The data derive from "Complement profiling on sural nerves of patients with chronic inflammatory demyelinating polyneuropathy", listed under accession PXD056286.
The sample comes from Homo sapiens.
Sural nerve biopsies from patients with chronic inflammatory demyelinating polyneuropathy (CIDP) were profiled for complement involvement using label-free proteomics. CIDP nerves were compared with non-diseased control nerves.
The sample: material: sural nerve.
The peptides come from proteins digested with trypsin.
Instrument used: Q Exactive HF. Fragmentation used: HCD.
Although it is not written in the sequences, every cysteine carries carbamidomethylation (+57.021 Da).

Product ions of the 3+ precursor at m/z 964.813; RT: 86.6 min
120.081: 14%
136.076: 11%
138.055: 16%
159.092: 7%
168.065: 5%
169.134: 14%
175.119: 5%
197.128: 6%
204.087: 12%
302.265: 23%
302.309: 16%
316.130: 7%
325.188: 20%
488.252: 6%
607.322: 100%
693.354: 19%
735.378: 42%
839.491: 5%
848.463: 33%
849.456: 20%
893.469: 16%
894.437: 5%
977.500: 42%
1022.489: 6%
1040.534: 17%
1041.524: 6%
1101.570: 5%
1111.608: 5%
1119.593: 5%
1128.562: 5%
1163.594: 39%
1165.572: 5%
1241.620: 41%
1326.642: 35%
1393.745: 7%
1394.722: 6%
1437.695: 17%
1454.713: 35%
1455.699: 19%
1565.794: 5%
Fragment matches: 175.119 (y1), 607.322 (y5), 735.378 (y6), 848.463 (y7), 977.500 (y8), 1163.594 (y9), 1326.642 (y10), 1454.713 (y11), 693.354 (b7), 893.469 (b9), 1040.534 (b10), 1241.620 (b12), 1565.794 (b15), 1022.489 (b18²⁺), 1437.695 (y11-NH3), 169.134 (int. PV-CO), 197.128 (int. PV), 316.130 (int. WE), 325.188 (int. PVQ), 488.252 (int. PVQY), 120.081 (immonium F), 136.076 (immonium Y), 159.092 (immonium W)
Match: KASYSGVSLFSNPVQYWEIQPSTFR via the M+1 peak (85%)
Modifications: none | Molecular formula: C134H195N33O39 | Monoisotopic mass: 2890.4290 Da | Bonds covered: 12 of 24 | From protein: Decorin (DCN, P07585) | Location: 321-345 | Species: Homo sapiens